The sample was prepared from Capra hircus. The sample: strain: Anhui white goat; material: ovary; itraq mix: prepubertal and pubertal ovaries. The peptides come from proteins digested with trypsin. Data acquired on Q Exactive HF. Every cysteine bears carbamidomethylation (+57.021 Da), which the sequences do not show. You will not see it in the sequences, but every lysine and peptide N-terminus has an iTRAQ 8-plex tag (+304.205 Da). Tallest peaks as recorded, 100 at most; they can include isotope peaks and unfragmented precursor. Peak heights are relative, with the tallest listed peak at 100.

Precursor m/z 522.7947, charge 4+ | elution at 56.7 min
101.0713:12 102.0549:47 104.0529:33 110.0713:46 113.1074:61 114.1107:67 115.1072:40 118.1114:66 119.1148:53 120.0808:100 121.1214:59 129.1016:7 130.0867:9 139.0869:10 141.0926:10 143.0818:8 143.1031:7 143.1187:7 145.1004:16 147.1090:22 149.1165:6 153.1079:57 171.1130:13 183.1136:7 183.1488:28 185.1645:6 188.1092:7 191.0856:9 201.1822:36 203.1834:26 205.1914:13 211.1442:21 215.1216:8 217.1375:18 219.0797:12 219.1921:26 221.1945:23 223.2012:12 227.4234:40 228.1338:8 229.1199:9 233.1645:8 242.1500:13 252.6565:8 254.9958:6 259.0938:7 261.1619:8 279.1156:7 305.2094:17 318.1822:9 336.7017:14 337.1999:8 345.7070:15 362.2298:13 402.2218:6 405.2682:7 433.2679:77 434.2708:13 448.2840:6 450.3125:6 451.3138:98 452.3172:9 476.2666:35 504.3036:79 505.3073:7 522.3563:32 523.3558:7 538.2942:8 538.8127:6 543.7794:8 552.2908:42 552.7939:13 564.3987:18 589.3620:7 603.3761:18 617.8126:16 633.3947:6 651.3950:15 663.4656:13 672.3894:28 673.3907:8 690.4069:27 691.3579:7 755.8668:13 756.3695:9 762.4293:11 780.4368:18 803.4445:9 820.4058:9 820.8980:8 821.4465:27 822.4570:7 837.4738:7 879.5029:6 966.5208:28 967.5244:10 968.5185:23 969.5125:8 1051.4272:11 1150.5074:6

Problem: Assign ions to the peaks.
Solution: y1 at 451.3138, y3 at 651.3950, y4 at 780.4368, y5 at 879.5029, b1 at 433.2679, b2 at 504.3036, b3 at 603.3761, b4 at 690.4069, b5 at 821.4465, b6 at 968.5185, y3-H2O at 633.3947, y4-H2O at 762.4293, y10-NH3++ at 691.3579, b4-H2O at 672.3894, b5-H2O at 803.4445, a1 at 405.2682, internal-GAV at 228.1338, internal-LGA at 242.1500, internal-FLG at 318.1822, imm Q at 101.0713, imm E at 102.0549, imm M at 104.0529, cleaved tag at 305.2094, reporter ion at 113.1074, reporter ion at 114.1107, reporter ion at 115.1072, reporter ion at 118.1114, reporter ion at 119.1148, reporter ion at 121.1214, b1 M+1 at 434.2708, y1 M+1 at 452.3172, b2 M+1 at 505.3073, b4-H2O M+1 at 673.3907, b5 M+1 at 822.4570

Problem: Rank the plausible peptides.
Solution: QAVSMFLGAVEEAK
Confidence: 0.99

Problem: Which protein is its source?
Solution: Alpha-aminoadipic semialdehyde dehydrogenase (ALDH7A1, A0A452DWP9), residues 376 to 389 (not unique: other genes encoding it, 3).

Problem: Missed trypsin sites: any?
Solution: None.

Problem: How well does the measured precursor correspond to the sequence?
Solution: Expected m/z 522.7959; deviation -2.4 ppm.